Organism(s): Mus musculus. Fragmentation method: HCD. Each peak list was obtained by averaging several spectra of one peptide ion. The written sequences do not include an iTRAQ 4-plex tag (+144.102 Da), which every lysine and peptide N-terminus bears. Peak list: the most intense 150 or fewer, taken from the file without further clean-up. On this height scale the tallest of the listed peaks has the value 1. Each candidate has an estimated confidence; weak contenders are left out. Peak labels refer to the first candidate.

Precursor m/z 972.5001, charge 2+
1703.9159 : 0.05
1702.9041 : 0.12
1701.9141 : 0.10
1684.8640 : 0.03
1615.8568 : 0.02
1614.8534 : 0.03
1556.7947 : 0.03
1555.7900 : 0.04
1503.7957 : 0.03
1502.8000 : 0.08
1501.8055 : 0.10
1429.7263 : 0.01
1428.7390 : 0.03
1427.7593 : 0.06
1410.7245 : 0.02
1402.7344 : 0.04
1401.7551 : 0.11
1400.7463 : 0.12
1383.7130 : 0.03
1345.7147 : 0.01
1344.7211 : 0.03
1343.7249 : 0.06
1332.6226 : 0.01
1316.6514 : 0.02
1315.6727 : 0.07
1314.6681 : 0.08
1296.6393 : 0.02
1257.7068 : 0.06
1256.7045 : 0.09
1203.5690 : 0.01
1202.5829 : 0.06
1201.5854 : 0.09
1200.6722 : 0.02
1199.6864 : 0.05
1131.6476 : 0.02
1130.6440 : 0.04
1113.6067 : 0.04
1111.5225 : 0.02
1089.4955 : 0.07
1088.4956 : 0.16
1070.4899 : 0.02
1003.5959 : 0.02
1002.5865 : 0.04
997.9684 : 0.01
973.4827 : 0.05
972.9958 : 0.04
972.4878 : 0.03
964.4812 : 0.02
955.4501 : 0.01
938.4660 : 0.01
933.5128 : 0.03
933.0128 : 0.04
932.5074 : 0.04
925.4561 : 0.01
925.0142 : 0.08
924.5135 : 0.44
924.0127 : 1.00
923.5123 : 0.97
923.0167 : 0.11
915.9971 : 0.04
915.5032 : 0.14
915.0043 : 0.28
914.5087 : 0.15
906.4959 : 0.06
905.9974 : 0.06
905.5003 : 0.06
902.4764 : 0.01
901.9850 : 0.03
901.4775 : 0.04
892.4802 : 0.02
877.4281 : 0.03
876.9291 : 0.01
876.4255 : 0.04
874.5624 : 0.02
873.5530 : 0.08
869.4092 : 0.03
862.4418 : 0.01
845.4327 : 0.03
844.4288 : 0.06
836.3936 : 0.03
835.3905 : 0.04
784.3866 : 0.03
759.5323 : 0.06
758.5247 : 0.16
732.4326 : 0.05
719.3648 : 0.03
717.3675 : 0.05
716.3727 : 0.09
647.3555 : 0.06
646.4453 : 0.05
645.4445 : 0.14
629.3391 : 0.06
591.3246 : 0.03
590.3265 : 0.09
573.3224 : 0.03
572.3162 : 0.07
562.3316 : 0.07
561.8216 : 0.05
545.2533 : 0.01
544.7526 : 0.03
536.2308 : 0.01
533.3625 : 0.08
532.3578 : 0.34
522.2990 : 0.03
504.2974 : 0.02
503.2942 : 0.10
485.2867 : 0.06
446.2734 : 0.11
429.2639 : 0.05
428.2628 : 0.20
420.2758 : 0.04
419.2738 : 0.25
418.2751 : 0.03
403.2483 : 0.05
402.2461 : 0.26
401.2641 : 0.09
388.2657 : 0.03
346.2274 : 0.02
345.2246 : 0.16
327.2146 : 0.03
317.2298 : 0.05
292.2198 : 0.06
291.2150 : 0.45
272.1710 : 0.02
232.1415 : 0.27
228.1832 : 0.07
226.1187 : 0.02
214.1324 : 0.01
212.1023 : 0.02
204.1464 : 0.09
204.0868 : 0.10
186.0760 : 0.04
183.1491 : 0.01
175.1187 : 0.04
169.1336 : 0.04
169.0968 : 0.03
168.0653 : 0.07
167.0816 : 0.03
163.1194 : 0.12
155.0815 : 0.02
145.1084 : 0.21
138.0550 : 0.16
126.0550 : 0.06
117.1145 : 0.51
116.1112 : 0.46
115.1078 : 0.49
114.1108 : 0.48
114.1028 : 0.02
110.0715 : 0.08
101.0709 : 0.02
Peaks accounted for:
291.2150,y1
419.2738,y2
532.3578,y3
645.4445,y4
758.5247,y5
873.5530,y6
1002.5865,y7
1130.6440,y8
232.1415,b1
345.2246,b2
446.2734,b3
503.2942,b4
590.3265,b5
401.2641,y2-18
402.2461,y2-17
1199.6864,y9-98
1256.7045,y10-98
1343.7249,y11-98
1400.7463,y12-98
1501.8055,y13-98
327.2146,b2-18
428.2628,b3-18
485.2867,b4-18
572.3162,b5-18
629.3391,b6-18
716.3727,b7-98
844.4288,b8-98
1088.4956,b10-98
1201.5854,b11-98
1314.6681,b12-98
1427.7593,b13-98
204.1464,a1
317.2298,a2
418.2751,a3
562.3316,a5
923.5123,parent-98(2+)
972.4878,parent(2+)
101.0709,imm. Q
145.1084,whole tag
114.1028,reporter
114.1108,reporter
115.1078,reporter
116.1112,reporter
117.1145,reporter
292.2198,y1 13C
346.2274,b2 13C
403.2483,y2-17 13C
420.2758,y2 13C
429.2639,b3-18 13C
504.2974,b4 13C
533.3625,y3 13C
573.3224,b5-18 13C
591.3246,b5 13C
646.4453,y4 13C
717.3675,b7-98 13C
759.5323,y5 13C
845.4327,b8-98 13C
874.5624,y6 13C
924.0127,parent-98(2+) 13C
924.5135,parent-98(2+) 13C2
925.0142,parent-98(2+) 13C3
972.9958,parent(2+) 13C
973.4827,parent(2+) 13C2
1003.5959,y7 13C
1089.4955,b10-98 13C
1131.6476,y8 13C
1200.6722,y9-98 13C
1202.5829,b11-98 13C
1203.5690,b11-98 13C2
1257.7068,y10-98 13C
1315.6727,b12-98 13C
1344.7211,y11-98 13C
1345.7147,y11-98 13C2
1401.7551,y12-98 13C
1428.7390,b13-98 13C
1429.7263,b13-98 13C2
1502.8000,y13-98 13C
1503.7957,y13-98 13C2
Best match: SLTGSGS(ph)QEDLLLQK
Certainty: almost certain, 99%
Runners-up: none
Formula: C74[13C]6H139N20[15N]2O31P | Calculated mass: 1942.9856 Da | Explained intensity: 76% | Cleavages seen: 13 of 14 | Protein: CDK5 regulatory subunit-associated protein 2 (Cdk5rap2, Q8K389) | Residues: 479-493 | Protein's organism: Mus musculus